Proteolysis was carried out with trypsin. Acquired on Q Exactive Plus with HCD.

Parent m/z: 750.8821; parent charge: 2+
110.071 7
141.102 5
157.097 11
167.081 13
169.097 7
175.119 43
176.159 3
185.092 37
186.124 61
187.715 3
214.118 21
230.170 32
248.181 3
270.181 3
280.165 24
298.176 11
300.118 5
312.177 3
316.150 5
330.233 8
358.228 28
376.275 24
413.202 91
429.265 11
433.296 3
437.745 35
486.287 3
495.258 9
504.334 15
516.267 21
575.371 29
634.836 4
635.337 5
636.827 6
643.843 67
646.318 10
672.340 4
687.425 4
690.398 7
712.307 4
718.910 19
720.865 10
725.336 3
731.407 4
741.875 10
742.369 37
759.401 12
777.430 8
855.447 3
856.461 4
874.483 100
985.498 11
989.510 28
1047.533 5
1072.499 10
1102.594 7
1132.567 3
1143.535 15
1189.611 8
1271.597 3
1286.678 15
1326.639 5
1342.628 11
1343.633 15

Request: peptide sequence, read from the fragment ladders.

Neutral precursor mass: 1499.750 Da, from m/z 750.8821 at charge 2+.

y series, read from the C-terminus, beginning at water plus a proton (19.018):
y1 175.119: +156.101 = R
y2 312.177: +137.058 = H
y4 516.267: +204.090 = possibly F + G
y6 742.369: +226.102 = possibly E + P
y7 855.447: +113.078 = L/I
y9 1072.499: +217.052 = possibly C(+57.02) + G
y10 1143.535: +71.036 = A
Remainder from the last y ion to MH+: 357.22 = Q with the terminal +229.16

b series | from N-terminus | start H+ (1.007):
b1 358.228: +357.221 = Q with the terminal +229.16
b2 429.265: +71.037 = A
b3 486.287: +57.022 = G
b4 646.318: +160.031 = C(+57.02)
b5 759.401: +113.083 = L/I
b6 856.461: +97.060 = P
b7 985.498: +129.037 = E
b8 1132.567: +147.069 = F
b10 1326.639: +194.072 = possibly G + H
The gap from the last b ion to the whole peptide (MH+, less water) is 156.11, which corresponds to R

The complement of y 312.177 lies 57.02 from b 1132.567: G

[+229.1629]-QAGC[+57.0215]LPEFGHR is the matched peptide, and its calculated mass is 1499.751 Da. Caveat: nothing in these steps tells L from I.

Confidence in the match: 0.99
Annotated peaks:
Imm-H	110.071
y1	175.119
intact tag	230.170
y2	312.177
a1	330.233
b1	358.228
b2	429.265
b3	486.287
y4	516.267
b4	646.318
y6-NH3	725.336
a5	731.407
parent-H2O 2+	741.875
y6	742.369
b5	759.401
y7	855.447
b6	856.461
b7	985.498
y9	1072.499
b8	1132.567
y10	1143.535
b10	1326.639